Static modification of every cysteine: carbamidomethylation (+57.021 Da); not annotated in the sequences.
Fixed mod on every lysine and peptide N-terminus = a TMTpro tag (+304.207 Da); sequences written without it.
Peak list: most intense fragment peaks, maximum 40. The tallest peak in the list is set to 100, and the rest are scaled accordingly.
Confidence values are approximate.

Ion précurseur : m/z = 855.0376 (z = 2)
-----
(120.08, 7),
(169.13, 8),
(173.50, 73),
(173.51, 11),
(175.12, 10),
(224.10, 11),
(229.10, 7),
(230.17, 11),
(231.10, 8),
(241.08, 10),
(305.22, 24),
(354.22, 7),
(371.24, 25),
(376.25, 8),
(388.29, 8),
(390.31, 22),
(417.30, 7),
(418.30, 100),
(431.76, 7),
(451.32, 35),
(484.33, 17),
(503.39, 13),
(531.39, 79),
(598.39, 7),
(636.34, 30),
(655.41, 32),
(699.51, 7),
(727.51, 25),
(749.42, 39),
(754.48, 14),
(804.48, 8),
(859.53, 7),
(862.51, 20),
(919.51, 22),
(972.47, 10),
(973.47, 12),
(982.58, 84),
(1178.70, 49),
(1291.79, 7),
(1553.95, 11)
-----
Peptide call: LIPVPMVGFK, probability 0.99
Modified residues: only the fixed ones | Error: -0.0 ppm | Matched intensity: 57% | Bonds covered: 7 of 9 | Protein: Nuclear pore complex protein Nup54 (Nup54, Q8BTS4) | Protein positions: 325-334 | Species: Mus musculus
Fragment assignments: 120.08 imm F; 229.10 internal-PM; 305.22 intact tag; 390.31 a1; 418.30 b1; 451.32 y1; 503.39 a2; 531.39 b2; 598.39 y2; 655.41 y3; 699.51 a4; 727.51 b4; 754.48 y4; 982.58 y6; 1178.70 y8; 1291.79 y9

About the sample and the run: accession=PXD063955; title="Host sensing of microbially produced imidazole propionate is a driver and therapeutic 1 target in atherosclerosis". The analysed material came from Mus musculus. The proteins were cleaved with trypsin. Spectra were recorded on Orbitrap Fusion using HCD fragmentation.